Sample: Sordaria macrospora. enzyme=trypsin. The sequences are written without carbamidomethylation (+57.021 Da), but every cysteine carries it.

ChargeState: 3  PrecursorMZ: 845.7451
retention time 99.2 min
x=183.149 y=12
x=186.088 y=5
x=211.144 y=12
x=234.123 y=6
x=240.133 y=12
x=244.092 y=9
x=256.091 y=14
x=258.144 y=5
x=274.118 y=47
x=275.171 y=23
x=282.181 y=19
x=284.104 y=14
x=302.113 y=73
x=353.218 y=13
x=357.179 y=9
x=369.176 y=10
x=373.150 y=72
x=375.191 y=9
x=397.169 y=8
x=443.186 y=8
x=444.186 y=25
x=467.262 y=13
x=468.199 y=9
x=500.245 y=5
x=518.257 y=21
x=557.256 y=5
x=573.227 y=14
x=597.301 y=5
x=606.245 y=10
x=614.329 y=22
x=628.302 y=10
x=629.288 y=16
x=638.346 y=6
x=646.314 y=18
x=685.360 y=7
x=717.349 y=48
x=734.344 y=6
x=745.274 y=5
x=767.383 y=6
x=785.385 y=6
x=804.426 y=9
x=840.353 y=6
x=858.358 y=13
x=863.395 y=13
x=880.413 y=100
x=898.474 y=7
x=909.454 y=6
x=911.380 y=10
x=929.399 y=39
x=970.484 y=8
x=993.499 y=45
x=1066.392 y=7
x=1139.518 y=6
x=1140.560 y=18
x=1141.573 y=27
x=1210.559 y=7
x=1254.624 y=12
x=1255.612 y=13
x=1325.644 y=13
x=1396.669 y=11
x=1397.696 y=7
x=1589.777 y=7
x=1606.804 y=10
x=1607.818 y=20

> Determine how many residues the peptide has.
23 residues in total.

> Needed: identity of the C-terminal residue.
That is glutamine (Q).

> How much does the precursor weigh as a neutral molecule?
By the relation M = (m/z − 1.00728) × 3, M is 2534.213 Da.

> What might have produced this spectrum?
{"DWAAEN(deam)GLAPLAANFIYAQNEKQ": "good"}

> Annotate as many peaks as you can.
275.171 y2
518.257 y4
646.314 y5
717.349 y6
880.413 y7
993.499 y8
1140.560 y9
1254.624 y10
1325.644 y11
1396.669 y12
1606.804 y14
302.113 b2
373.150 b3
444.186 b4
573.227 b5
745.274 b7
858.358 b8
929.399 b9
1139.518 b11
1210.559 b12
258.144 y2-NH3
500.245 y4-H2O
628.302 y5-H2O
629.288 y5-NH3
863.395 y7-NH3
1589.777 y14-NH3
284.104 b2-H2O
840.353 b8-H2O
911.380 b9-H2O
274.118 a2
183.149 PL-CO internal
186.088 AN internal
211.144 PL internal
244.092 NE internal
282.181 LAP internal
353.218 APLA internal
357.179 N(deam)GLA internal
443.186 AQNE internal
467.262 PLAAN internal
614.329 PLAANF internal